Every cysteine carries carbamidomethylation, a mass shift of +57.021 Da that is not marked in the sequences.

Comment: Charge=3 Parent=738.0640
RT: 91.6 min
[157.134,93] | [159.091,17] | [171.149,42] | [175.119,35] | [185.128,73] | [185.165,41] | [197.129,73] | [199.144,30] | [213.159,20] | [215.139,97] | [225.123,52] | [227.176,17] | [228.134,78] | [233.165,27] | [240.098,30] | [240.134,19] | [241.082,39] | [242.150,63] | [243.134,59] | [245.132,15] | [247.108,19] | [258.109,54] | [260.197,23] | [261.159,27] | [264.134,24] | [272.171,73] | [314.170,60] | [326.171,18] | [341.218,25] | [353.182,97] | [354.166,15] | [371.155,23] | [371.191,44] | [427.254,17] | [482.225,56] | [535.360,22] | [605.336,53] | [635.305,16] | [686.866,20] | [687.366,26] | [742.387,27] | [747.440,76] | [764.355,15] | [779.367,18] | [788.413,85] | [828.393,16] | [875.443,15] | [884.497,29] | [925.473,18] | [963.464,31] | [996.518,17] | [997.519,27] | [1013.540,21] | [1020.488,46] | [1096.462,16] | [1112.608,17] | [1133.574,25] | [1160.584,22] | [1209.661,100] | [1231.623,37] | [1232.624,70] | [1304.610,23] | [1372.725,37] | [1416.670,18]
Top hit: ELQELVQYPVEHPDKFLK - 90%
Monoisotopic mass: 2211.1576 Da; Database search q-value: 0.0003; Protein match: Transitional endoplasmic reticulum ATPase (vcp, A0A8C4HW56); Position in protein: 501-518; Taxon: Dicentrarchus labrax; Precursor neutral mass: 2211.170 Da; Order not fixed by the main ion series: E1-L2, E4-Q7, P13-D14, K15-F16, L17-K18
Peak assignments:
* 1209.661 = y10
* 353.182 = b3-18
* 215.139 = a2
* 747.440 = y6
* 243.134 = b2
* 482.225 = b4-18
* 605.336 = y10(2+)
* 225.123 = b2-18
* 371.191 = b3
* 1372.725 = y11
* 884.497 = y7
* 742.387 = y12-17(2+)
* 687.366 = y11(2+) iso1
* 341.218 = internal-LVQ
* 260.197 = y2
* 535.360 = y4
* 1013.540 = y8
* 686.866 = y11(2+)
* 326.171 = internal-PVE
* 1112.608 = y9
* 996.518 = y8-17
* 354.166 = b3-17

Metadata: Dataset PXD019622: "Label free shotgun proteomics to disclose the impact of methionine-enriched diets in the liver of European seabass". The biological material was derived from Dicentrarchus labrax. Experimental condition: material: liver; time: 85 days of feeding. Protease used: trypsin. Instrument = Q Exactive.